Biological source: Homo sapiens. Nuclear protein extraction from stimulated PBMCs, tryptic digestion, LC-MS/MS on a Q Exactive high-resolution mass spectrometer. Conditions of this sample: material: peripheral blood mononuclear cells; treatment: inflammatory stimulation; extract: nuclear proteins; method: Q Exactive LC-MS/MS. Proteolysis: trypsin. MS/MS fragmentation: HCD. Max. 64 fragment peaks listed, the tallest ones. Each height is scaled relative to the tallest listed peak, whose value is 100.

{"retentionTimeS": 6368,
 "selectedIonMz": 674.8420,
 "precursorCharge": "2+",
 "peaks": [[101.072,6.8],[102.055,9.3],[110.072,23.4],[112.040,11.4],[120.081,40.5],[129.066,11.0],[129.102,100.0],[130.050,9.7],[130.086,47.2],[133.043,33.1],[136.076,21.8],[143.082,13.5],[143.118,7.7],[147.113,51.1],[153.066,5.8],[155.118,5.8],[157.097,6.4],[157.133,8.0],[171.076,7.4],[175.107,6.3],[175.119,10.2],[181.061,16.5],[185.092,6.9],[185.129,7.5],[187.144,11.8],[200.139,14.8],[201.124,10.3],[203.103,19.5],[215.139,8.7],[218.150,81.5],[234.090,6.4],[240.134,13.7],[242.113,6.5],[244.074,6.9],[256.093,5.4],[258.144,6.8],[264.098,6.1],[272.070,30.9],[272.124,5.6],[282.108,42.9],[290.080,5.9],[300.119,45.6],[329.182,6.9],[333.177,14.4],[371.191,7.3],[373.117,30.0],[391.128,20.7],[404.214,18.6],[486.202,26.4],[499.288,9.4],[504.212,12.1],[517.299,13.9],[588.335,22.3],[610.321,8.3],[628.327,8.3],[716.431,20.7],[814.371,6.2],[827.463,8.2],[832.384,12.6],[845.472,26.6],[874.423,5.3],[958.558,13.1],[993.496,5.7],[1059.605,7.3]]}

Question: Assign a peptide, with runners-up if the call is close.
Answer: (+42.01)-SC(+57.02)TIEKALADAK
P(correct): 99%

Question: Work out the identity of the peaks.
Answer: 102.055 a1 | 129.102 y1-H2O | 130.050 b1 | 130.086 y1-NH3 | 133.043 imm. C(cam) | 147.113 y1 | 157.133 internal-AL-CO | 185.129 internal-AL | 187.144 internal-TI-CO | 200.139 y2-H2O | 201.124 y2-NH3 | 215.139 internal-TI | 218.150 y2 | 240.134 internal-EK-H2O | 258.144 internal-EK | 272.070 b2-H2O | 290.080 b2 | 329.182 internal-EKA | 333.177 y3 | 371.191 internal-ALAD | 373.117 b3-H2O | 391.128 b3 | 404.214 y4 | 486.202 b4-H2O | 499.288 y5-H2O | 504.212 b4 | 517.299 y5 | 588.335 y6 | 610.321 y11^2 | 716.431 y7 | 814.371 b7-H2O | 827.463 y8-H2O | 832.384 b7 | 845.472 y8 | 958.558 y9 | 1059.605 y10